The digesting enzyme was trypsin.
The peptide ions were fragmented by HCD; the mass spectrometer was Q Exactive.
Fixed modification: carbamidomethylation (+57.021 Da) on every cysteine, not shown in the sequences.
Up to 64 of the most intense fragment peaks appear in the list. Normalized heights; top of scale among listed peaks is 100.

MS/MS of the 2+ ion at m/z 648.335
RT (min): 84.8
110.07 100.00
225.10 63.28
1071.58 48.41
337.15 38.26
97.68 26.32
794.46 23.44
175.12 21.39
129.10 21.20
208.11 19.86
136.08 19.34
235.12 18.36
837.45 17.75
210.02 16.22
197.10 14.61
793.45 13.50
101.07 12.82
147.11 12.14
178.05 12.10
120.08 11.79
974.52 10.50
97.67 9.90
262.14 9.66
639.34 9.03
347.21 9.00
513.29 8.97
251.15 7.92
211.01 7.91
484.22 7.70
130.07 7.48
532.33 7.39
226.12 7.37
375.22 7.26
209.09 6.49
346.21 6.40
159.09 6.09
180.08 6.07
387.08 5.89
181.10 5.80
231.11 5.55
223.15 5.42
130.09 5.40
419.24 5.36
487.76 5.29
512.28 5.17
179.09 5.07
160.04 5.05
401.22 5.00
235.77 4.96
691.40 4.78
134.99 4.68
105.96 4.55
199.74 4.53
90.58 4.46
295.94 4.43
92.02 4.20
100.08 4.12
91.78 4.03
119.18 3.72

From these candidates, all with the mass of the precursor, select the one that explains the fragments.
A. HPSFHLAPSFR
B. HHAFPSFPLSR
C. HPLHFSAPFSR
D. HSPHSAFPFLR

Candidate D: HSPHSAFPFLR. Counting the matched b and y ions gives 4 for A, 1 for B, 2 for C and 8 for D.

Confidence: 99%
Peak annotations:
175.12 y1
532.33 y4
837.45 y7
419.24 y7^2
974.52 y8
487.76 y8^2
1071.58 y9
225.10 b2
197.10 a2
639.34 precursor-18^2
235.12 internal PH
110.07 Imm-H
120.08 Imm-F